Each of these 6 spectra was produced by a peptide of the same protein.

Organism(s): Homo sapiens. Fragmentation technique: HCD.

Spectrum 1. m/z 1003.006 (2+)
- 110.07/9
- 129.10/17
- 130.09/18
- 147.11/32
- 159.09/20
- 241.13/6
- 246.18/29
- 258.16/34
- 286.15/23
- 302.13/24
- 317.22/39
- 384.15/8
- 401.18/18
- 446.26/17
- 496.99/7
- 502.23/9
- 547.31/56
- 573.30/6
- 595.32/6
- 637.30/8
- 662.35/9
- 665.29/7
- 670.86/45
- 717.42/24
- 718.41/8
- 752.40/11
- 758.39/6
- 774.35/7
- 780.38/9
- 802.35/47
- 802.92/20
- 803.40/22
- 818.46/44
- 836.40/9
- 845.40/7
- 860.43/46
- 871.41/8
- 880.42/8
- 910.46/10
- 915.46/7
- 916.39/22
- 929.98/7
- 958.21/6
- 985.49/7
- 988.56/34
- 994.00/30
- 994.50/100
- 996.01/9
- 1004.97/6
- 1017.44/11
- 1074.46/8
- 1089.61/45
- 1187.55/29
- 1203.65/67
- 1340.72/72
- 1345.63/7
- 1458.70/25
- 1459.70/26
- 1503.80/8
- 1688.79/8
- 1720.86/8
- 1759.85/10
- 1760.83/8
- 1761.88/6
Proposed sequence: WVDTYHNTGITGITEAVK
Conf.: almost certain
Next best: nothing close
Fragment annotation: {"147.11": "y1", "246.18": "y2", "317.22": "y3", "446.26": "y4", "547.31": "y5", "717.42": "y7", "818.46": "y8", "988.56": "y10", "1089.61": "y11", "1203.65": "y12", "1340.72": "y13", "670.86": "y13²⁺", "1503.80": "y14", "752.40": "y14²⁺", "802.92": "y15²⁺", "860.43": "y16²⁺", "286.15": "b2", "401.18": "b3", "502.23": "b4", "665.29": "b5", "802.35": "b6", "916.39": "b7", "1017.44": "b8", "1074.46": "b9", "1187.55": "b10", "1345.63": "b12", "1458.70": "b13", "780.38": "b14²⁺", "1688.79": "b15", "1759.85": "b16", "880.42": "b16²⁺", "129.10": "y1-H2O", "130.09": "y1-NH3", "662.35": "y13-NH3²⁺", "871.41": "b16-H2O²⁺", "258.16": "a2", "637.30": "a5", "994.00": "precursor-H2O²⁺", "994.50": "precursor-NH3²⁺", "302.13": "internal-TEA", "110.07": "imm. H", "159.09": "imm. W", "1459.70": "b13 M+1"}

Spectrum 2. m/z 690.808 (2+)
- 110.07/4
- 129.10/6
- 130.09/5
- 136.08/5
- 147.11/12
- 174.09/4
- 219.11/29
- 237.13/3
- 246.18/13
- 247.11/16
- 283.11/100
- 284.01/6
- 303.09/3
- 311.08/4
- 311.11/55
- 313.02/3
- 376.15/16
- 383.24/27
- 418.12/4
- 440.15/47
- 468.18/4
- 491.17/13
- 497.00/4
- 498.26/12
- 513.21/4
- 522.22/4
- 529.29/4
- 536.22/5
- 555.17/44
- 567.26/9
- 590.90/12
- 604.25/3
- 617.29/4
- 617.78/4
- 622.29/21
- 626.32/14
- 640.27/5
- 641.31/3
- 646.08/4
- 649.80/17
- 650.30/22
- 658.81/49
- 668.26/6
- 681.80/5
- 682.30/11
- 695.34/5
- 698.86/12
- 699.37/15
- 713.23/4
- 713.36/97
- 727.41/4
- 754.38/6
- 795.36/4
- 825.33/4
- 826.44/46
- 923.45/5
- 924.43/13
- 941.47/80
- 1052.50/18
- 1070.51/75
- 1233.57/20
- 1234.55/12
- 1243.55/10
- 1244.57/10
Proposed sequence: M[+15.9949]YEDISQDHVK
Conf.: almost certain
Next best: nothing close
Fragment annotation: {"147.11": "y1", "246.18": "y2", "383.24": "y3", "498.26": "y4", "626.32": "y5", "713.36": "y6", "826.44": "y7", "941.47": "y8", "1070.51": "y9", "1233.57": "y10", "617.29": "y10²⁺", "311.11": "b2", "440.15": "b3", "555.17": "b4", "668.26": "b5", "129.10": "y1-H2O", "130.09": "y1-NH3", "695.34": "y6-H2O", "923.45": "y8-H2O", "924.43": "y8-NH3", "1052.50": "y9-H2O", "247.11": "b2-CH4SO", "376.15": "b3-CH4SO", "491.17": "b4-CH4SO", "283.11": "a2", "640.27": "a5", "658.81": "precursor-CH4SO²⁺", "681.80": "precursor-H2O²⁺", "682.30": "precursor-NH3²⁺", "237.13": "internal-HV", "468.18": "internal-SQDH", "110.07": "imm. H", "136.08": "imm. Y"}

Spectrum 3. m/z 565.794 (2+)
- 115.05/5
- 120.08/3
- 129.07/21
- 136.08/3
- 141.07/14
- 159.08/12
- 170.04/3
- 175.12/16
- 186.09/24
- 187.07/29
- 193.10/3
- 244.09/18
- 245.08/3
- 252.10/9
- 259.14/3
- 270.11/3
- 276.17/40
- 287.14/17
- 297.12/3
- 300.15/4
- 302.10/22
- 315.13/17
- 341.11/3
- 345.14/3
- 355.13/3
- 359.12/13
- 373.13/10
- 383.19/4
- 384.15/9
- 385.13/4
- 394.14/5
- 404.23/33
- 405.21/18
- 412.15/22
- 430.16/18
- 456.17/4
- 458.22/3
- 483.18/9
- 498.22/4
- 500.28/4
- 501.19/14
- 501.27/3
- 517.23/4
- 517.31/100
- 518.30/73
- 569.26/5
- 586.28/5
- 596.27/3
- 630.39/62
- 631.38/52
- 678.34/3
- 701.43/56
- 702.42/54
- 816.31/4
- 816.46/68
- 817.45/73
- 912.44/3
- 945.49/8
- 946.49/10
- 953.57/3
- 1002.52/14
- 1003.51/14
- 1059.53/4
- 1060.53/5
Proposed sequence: AGGEDAILQTR
Conf.: almost certain
Next best: nothing close
Fragment annotation: {"175.12": "y1", "276.17": "y2", "404.23": "y3", "517.31": "y4", "630.39": "y5", "701.43": "y6", "816.46": "y7", "945.49": "y8", "1002.52": "y9", "1059.53": "y10", "129.07": "b2", "186.09": "b3", "315.13": "b4", "430.16": "b5", "501.19": "b6", "259.14": "y2-NH3", "500.28": "y4-NH3", "297.12": "b4-H2O", "412.15": "b5-H2O", "483.18": "b6-H2O", "287.14": "a4", "115.05": "internal-GG", "159.08": "internal-GE-CO", "187.07": "internal-GE", "244.09": "internal-GGE", "245.08": "internal-ED", "300.15": "internal-DAI", "302.10": "internal-GED", "359.12": "internal-GGED", "373.13": "internal-GEDA"}

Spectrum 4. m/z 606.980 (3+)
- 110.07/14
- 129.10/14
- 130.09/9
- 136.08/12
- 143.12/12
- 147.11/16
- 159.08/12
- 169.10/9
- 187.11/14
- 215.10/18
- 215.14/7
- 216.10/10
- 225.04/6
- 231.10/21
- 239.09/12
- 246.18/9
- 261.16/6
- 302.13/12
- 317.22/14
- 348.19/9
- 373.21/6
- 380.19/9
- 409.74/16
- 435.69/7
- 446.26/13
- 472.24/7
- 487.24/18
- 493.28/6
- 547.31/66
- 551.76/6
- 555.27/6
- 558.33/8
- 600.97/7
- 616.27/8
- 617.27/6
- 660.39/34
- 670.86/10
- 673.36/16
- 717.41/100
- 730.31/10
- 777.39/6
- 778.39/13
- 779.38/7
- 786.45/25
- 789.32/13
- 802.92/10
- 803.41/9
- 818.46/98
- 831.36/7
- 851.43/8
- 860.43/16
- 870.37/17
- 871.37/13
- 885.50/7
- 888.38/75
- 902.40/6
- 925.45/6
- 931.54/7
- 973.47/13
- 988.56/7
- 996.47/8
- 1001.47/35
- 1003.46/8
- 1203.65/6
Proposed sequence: VDTYHNTGITGITEAVK
Conf.: almost certain
Next best: nothing close
Fragment annotation: {"147.11": "y1", "246.18": "y2", "317.22": "y3", "446.26": "y4", "547.31": "y5", "660.39": "y6", "717.41": "y7", "818.46": "y8", "409.74": "y8²⁺", "931.54": "y9", "988.56": "y10", "1203.65": "y12", "670.86": "y13²⁺", "802.92": "y15²⁺", "860.43": "y16²⁺", "215.10": "b2", "616.27": "b5", "730.31": "b6", "831.36": "b7", "888.38": "b8", "1001.47": "b9", "551.76": "b10²⁺", "129.10": "y1-H2O", "130.09": "y1-NH3", "851.43": "y16-H2O²⁺", "870.37": "b8-H2O", "871.37": "b8-NH3", "435.69": "b8-H2O²⁺", "187.11": "a2", "973.47": "a9", "600.97": "precursor-H2O³⁺", "159.08": "internal-TG", "215.14": "internal-IT", "216.10": "internal-NT", "231.10": "internal-TE", "302.13": "internal-TEA", "373.21": "internal-TGIT", "110.07": "imm. H", "136.08": "imm. Y"}

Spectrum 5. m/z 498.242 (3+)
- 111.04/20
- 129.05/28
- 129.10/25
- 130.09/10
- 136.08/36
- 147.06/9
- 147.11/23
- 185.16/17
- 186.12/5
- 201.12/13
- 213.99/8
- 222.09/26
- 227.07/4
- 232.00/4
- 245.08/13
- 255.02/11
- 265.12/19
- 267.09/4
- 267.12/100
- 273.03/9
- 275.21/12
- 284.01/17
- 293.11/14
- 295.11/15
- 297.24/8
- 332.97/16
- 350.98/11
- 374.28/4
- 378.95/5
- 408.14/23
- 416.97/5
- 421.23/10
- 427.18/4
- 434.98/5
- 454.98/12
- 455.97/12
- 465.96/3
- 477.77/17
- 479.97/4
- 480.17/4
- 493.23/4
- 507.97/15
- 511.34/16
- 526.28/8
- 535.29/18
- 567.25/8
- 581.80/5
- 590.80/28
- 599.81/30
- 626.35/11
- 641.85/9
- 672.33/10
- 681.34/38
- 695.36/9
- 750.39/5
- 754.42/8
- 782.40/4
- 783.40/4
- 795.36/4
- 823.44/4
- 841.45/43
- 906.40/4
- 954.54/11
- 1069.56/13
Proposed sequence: MYEDISQDHVKK
Conf.: almost certain
Next best: nothing close
Fragment annotation: {"147.11": "y1", "275.21": "y2", "374.28": "y3", "511.34": "y4", "626.35": "y5", "754.42": "y6", "841.45": "y7", "421.23": "y7²⁺", "954.54": "y8", "477.77": "y8²⁺", "1069.56": "y9", "535.29": "y9²⁺", "599.81": "y10²⁺", "681.34": "y11²⁺", "295.11": "b2", "129.10": "y1-H2O", "130.09": "y1-NH3", "823.44": "y7-H2O", "526.28": "y9-H2O²⁺", "590.80": "y10-H2O²⁺", "672.33": "y11-H2O²⁺", "267.12": "a2", "201.12": "internal-IS", "227.07": "internal-ED-H2O", "245.08": "internal-ED", "265.12": "internal-YE-CO", "293.11": "internal-YE", "408.14": "internal-YED", "136.08": "imm. Y"}

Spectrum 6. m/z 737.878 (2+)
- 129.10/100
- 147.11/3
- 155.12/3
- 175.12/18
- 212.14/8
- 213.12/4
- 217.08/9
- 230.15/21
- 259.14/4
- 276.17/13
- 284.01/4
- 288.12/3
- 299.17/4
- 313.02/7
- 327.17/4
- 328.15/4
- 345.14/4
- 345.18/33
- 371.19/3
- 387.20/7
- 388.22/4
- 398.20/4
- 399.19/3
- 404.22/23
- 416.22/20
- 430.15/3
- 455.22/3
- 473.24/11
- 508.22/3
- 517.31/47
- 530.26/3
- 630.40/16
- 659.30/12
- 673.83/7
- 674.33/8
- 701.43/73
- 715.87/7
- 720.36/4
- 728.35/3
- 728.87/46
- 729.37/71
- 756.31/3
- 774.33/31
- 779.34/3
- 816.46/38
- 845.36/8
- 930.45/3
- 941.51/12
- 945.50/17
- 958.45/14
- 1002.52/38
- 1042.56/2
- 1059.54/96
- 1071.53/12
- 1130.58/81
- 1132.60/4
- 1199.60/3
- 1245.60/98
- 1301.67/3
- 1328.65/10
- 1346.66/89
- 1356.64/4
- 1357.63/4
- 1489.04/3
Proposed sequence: KTDAGGEDAILQTR
Conf.: almost certain
Next best: nothing close
Fragment annotation: {"175.12": "y1", "276.17": "y2", "404.22": "y3", "517.31": "y4", "630.40": "y5", "701.43": "y6", "816.46": "y7", "945.50": "y8", "1002.52": "y9", "1059.54": "y10", "1130.58": "y11", "1245.60": "y12", "1346.66": "y13", "673.83": "y13²⁺", "230.15": "b2", "345.18": "b3", "416.22": "b4", "473.24": "b5", "530.26": "b6", "659.30": "b7", "774.33": "b8", "845.36": "b9", "958.45": "b10", "1071.53": "b11", "259.14": "y2-NH3", "387.20": "y3-NH3", "1328.65": "y13-H2O", "212.14": "b2-H2O", "213.12": "b2-NH3", "327.17": "b3-H2O", "328.15": "b3-NH3", "398.20": "b4-H2O", "399.19": "b4-NH3", "455.22": "b5-H2O", "756.31": "b8-H2O", "388.22": "a4", "930.45": "a10", "728.87": "precursor-H2O²⁺", "729.37": "precursor-NH3²⁺", "217.08": "internal-TD", "288.12": "internal-TDA", "345.14": "internal-TDAG"}

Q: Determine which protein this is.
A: Ubiquitin-like-conjugating enzyme ATG3 (ATG3, Q9NT62).

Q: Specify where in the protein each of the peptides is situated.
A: WVDTYHNTGITGITEAVK (107-124), VDTYHNTGITGITEAVK (108-124), KTDAGGEDAILQTR (185-198), AGGEDAILQTR (188-198), MYEDISQDHVK (232-242), MYEDISQDHVKK (232-243).

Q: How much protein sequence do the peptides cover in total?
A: They cover 44 of 314 residues (14%).